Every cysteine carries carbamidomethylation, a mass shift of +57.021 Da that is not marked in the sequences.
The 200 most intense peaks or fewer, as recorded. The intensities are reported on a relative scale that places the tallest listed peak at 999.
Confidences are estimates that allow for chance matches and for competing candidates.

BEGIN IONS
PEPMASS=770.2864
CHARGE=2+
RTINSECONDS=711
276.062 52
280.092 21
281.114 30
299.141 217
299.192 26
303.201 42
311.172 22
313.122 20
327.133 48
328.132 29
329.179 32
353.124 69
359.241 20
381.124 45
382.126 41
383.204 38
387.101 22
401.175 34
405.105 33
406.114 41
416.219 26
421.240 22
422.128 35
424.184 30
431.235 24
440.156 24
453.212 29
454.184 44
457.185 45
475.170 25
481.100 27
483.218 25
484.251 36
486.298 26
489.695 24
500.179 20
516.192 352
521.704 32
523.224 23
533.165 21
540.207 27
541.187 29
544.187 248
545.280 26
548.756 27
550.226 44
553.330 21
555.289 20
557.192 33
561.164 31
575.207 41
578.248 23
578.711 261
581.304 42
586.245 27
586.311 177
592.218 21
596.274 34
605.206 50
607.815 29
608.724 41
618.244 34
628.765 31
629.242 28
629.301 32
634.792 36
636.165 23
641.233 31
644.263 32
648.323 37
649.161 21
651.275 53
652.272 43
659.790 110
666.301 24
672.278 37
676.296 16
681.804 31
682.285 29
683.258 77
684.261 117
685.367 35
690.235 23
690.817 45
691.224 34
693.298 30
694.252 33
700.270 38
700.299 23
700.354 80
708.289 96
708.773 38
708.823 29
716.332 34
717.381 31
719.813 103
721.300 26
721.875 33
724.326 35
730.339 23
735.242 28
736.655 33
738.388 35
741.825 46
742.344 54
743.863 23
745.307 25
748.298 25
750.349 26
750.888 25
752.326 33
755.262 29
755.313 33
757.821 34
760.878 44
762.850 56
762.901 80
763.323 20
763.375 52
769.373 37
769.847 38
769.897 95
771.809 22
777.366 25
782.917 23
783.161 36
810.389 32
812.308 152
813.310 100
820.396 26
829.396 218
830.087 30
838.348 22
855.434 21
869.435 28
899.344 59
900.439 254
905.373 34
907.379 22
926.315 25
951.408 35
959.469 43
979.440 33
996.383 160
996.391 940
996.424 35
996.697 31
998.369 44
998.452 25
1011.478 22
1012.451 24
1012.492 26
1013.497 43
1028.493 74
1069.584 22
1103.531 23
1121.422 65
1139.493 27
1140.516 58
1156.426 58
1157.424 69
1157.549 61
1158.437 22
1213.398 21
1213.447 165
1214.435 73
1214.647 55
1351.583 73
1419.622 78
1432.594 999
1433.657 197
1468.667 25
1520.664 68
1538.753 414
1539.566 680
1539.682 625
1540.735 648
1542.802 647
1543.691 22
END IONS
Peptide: YYGCPSECTCSR [firm]
Mods: only the fixed ones
Formula: C61H90N18O23S3
Error: -0.4 ppm
Share of listed intensity explained: 27%
Backbone bonds with an ion: 7 of 11
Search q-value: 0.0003
Protein: Leucine-rich repeat-containing protein 15 (Lrrc15, Q80X72)
Cleavage: one end was not made by the enzyme
Fragment annotation: a2 = 299.141, b2 = 327.133, internal YGC = 381.124, y8-H2O++ = 489.695, a4 = 516.192, y4 = 523.224, b4 = 544.187, y9++ = 578.711, b5 = 641.233, y5 = 683.258, internal PSECTC = 735.242, y6 = 812.308, y6 M+1 = 813.310, y7 = 899.344, y8 = 996.391, y9 = 1156.426, y9 M+1 = 1157.424, y9 M+2 = 1158.437, y10 = 1213.447, parent = 1539.566

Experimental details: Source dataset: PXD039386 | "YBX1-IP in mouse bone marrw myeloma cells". This sample is of Mus musculus origin. Proteins interacting with YBX1 were immunoprecipitated from total lysate of mouse bone marrow myeloma cells using a YBX1 antibody and identified by mass spectrometry. Sample conditions: material: bone marrow myeloma cells; treatment: immunoprecipitation with anti-YBX1 antibody; extract: YBX1 immunoprecipitate, in-gel trypsin digest. The enzyme used for digestion was trypsin. Spectra were recorded on Q Exactive HF using CID fragmentation.